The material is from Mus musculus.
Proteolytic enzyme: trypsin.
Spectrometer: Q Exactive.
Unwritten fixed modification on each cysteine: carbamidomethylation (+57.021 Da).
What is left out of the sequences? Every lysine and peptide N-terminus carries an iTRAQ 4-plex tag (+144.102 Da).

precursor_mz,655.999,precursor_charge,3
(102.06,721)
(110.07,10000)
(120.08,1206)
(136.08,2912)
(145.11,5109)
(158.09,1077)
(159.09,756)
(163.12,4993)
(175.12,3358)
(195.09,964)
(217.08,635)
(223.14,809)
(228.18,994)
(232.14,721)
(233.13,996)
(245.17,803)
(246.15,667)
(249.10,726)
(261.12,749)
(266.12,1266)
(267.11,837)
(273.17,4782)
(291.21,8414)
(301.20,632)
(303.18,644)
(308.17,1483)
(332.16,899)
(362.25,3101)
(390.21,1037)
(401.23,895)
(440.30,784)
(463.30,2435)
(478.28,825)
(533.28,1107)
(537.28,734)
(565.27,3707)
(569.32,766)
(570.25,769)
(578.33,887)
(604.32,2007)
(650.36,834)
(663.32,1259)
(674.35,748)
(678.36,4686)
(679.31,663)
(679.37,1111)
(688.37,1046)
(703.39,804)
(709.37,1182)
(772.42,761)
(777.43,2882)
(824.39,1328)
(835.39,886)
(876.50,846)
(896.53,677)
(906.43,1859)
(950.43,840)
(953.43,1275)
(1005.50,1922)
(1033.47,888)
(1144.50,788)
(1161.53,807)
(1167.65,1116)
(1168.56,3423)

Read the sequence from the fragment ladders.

The precursor appears at m/z 655.999 with charge 3+; its neutral mass is 1964.975 Da.

Here is the y series, read from the C-terminus and starting from water plus a proton (19.018):
y1 291.21: +272.19 = K(+144.10)
y2 362.25: +71.04 = A
y3 463.30: +101.05 = T
y4 578.33: +115.03 = D
y5 709.37: +131.04 = M
y6 824.39: +115.02 = D
y7 953.43: +129.04 = E
End of the y ladder to MH+: 1012.55 = a gap of unknown composition

b series, N-terminal end first, starting from the mass of a proton (1.007):
b1 273.17: +272.16 = Q with the terminal +144.10
b3 565.27: +292.10 = a gap that could be E + Y
b4 678.36: +113.09 = L/I
b5 777.43: +99.07 = V
b6 876.50: +99.07 = V

Given the precursor mass, the b ion at 876.50 and the y ion at 953.43 break bonds that are 137.06 apart: H

Reading, N- to C-terminus: Q<gap 292.10>LVVHEDMDTAK (unresolved stretches are given as masses). L = Leu or Ile.

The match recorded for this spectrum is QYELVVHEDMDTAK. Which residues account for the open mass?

292.10 = YE (calculated 292.106)
Peptide mass: 1964.976 Da (calculated).

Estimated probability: 0.99
Interpreted peaks: E immonium at 102.06, H immonium at 110.07, Y immonium at 136.08, cleaved tag at 145.11, int(DT) at 217.08, a1 at 245.17, int(HE-H2O) at 249.10, int(HE) at 267.11, b1 at 273.17, y1 at 291.21, y2 at 362.25, y3 at 463.30, a3 at 537.28, b3 at 565.27, y4 at 578.33, a4 at 650.36, b4 at 678.36, y5 at 709.37, b5 at 777.43, y6 at 824.39, b6 at 876.50, y7 at 953.43